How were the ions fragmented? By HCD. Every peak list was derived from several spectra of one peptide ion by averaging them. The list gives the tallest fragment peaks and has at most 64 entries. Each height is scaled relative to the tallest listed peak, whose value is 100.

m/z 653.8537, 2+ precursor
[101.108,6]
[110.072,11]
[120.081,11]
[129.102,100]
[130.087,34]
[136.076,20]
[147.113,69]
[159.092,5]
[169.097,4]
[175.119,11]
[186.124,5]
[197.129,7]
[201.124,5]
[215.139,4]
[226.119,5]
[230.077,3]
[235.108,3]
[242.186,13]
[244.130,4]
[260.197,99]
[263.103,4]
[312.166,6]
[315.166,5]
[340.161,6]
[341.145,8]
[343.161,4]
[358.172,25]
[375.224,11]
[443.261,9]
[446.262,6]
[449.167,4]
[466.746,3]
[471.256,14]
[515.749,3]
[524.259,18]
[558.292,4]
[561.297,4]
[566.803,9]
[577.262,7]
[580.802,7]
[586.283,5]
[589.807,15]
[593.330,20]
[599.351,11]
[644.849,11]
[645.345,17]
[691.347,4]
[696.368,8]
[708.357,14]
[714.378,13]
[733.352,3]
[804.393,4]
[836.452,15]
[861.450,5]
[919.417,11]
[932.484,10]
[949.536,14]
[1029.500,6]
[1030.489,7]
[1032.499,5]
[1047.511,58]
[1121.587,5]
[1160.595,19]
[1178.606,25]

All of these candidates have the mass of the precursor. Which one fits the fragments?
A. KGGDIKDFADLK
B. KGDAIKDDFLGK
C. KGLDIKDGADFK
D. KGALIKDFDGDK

A = KGGDIKDFADLK. In terms of matched b and y ions, the counts are 24 for A, 8 for B, 8 for C and 8 for D.

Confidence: 99%
Fragment annotation:
- 129.102: y(1)-H2O
- 260.197: y(2)
- 147.113: y(1)
- 1047.511: b(10)
- 130.087: y(1)-NH3
- 1178.606: y(11)
- 358.172: b(4)
- 593.330: y(5)
- 1160.595: b(11)
- 524.259: b(10)²⁺
- 645.345: parent-NH3²⁺
- 836.452: y(7)
- 589.807: y(11)²⁺
- 708.357: y(6)
- 471.256: b(5)
- 949.536: y(8)
- 242.186: y(2)-H2O
- 714.378: b(7)
- 599.351: b(6)
- 375.224: y(3)
- 644.849: parent-H2O²⁺
- 120.081: imm(F)
- 932.484: b(9)
- 443.261: a(5)
- 696.368: b(7)-H2O
- 341.145: b(4)-NH3
- 1030.489: b(10)-NH3
- 580.802: b(11)²⁺
- 340.161: b(4)-H2O
- 101.108: a(1)
- 446.262: y(4)
- 1029.500: b(10)-H2O
- 1121.587: y(10)
- 226.119: b(3)-NH3
- 861.450: b(8)
- 186.124: b(2)
- 343.161: int. GGDI
- 449.167: int. DFAD
- 263.103: int. DF
- 561.297: y(10)²⁺
- 244.130: int. KD
- 169.097: b(2)-NH3
- 230.077: int. GGD
- 515.749: b(10)-NH3²⁺
- 235.108: int. DF-CO
- 466.746: b(9)²⁺